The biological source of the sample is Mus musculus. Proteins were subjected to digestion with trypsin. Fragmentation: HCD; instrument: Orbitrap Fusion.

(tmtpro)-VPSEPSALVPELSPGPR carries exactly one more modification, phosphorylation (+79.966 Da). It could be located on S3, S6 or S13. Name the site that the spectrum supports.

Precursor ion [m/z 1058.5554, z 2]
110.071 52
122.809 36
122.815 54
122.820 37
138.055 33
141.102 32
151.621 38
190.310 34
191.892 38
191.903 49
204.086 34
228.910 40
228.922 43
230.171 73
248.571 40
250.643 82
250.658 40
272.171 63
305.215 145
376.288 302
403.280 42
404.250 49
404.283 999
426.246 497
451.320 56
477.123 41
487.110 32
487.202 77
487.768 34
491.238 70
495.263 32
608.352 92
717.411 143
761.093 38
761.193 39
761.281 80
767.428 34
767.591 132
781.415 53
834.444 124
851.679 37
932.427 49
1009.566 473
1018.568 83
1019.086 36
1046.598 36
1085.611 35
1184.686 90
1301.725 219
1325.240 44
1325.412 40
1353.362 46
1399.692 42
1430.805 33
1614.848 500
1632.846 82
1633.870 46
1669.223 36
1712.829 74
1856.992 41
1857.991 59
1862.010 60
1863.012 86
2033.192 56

Site: S13. Peptide: (tmtpro)-VPSEPSALVPELS(ph)PGPR. A modification at S13 accounts for y8 at 932.427, b8 at 1085.611 and b9 at 1184.686, whereas one at S6 does not. Putting the modification on S13 matches b4 at 717.411, y8 at 932.427 and b9 at 1184.686; putting it on S3 does not.

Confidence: 0.99
Fragment ions: 272.171 y2, 305.215 whole tag, 376.288 a1, 404.283 b1, 426.246 y4, 495.263 y5-98, 608.352 y6-98, 717.411 b4, 834.444 y8-98, 932.427 y8, 1009.566 precursor-98^2+, 1046.598 y10-98, 1085.611 b8, 1184.686 b9, 1301.725 y13-98, 1399.692 y13, 1614.848 y16-98, 1712.829 y16